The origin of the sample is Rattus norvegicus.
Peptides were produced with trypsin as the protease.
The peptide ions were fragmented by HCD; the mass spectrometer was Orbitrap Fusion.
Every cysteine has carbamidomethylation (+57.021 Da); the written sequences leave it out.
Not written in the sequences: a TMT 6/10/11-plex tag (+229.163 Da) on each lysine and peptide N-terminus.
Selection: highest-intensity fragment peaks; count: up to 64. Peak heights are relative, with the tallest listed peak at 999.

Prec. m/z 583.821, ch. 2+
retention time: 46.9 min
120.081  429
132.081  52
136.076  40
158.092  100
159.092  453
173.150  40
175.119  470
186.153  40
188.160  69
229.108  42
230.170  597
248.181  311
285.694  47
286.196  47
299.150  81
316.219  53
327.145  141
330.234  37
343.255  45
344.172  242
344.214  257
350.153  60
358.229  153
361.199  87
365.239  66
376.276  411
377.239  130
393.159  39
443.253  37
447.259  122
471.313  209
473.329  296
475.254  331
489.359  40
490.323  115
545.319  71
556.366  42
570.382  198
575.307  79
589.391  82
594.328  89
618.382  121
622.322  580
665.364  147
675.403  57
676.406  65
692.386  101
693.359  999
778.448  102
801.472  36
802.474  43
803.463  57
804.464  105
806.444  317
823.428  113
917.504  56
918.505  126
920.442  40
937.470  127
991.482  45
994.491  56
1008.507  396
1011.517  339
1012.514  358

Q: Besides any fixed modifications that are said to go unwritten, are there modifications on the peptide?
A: The answer is no.

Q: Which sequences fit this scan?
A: NMFAIWR
Certainty: very strong, 99%

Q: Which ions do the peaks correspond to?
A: y1 (175.119), y2 (361.199), y4 (545.319), y5 (692.386), y6 (823.428), b1 (344.214), b2 (475.254), b3 (622.322), b4 (693.359), b5 (806.444), y1-NH3 (158.092), y2-NH3 (344.172), a1 (316.219), a2 (447.259), a3 (594.328), a4 (665.364), a5 (778.448), p-NH3++ (575.307), MFA internal (350.153), immonium F (120.081), immonium W (159.092), cleaved tag (230.170)
Further peaks fit a co-eluting peptide: QIFGQNFIPPK (3+), giving y1 (376.276), b2 (471.313), y2 (473.329), y3 (570.382), b3 (618.382), b4 (675.403), b5 (803.463), b6 (917.504)